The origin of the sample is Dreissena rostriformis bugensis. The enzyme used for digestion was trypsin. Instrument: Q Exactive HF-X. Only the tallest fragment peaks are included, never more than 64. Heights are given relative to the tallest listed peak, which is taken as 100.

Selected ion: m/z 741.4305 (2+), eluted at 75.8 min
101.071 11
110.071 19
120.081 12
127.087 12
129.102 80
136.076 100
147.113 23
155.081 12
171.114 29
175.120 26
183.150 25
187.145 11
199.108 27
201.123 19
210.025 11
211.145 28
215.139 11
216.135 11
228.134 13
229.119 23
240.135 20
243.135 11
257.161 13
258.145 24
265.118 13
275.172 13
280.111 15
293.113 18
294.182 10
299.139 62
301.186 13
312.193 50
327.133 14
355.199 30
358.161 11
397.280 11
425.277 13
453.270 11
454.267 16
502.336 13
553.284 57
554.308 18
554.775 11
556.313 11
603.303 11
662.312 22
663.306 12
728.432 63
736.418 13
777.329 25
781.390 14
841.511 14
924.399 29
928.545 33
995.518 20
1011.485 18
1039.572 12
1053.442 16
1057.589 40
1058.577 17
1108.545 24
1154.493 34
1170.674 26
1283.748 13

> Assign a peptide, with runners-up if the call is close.
- TPLLESLPEKVQK (high)

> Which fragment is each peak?
- 147.113: y(1)
- 275.172: y(2)
- 502.336: y(4)
- 728.432: y(6)
- 841.511: y(7)
- 928.545: y(8)
- 1057.589: y(9)
- 1170.674: y(10)
- 1283.748: y(11)
- 199.108: b(2)
- 312.193: b(3)
- 425.277: b(4)
- 129.102: y(1)-H2O
- 257.161: y(2)-H2O
- 258.145: y(2)-NH3
- 1039.572: y(9)-H2O
- 294.182: b(3)-H2O
- 736.418: b(7)-H2O
- 171.114: a(2)
- 397.280: a(4)
- 355.199: internal PEK
- 453.270: internal PLLE
- 454.267: internal PEKV
- 101.071: Q immonium
Looks chimeric with: YYTEFDMQNNR [z=2] - y(1) 175.120, b(2) 327.133, y(6) 777.329, y(7) 924.399, y(8) 1053.442, y(9) 1154.493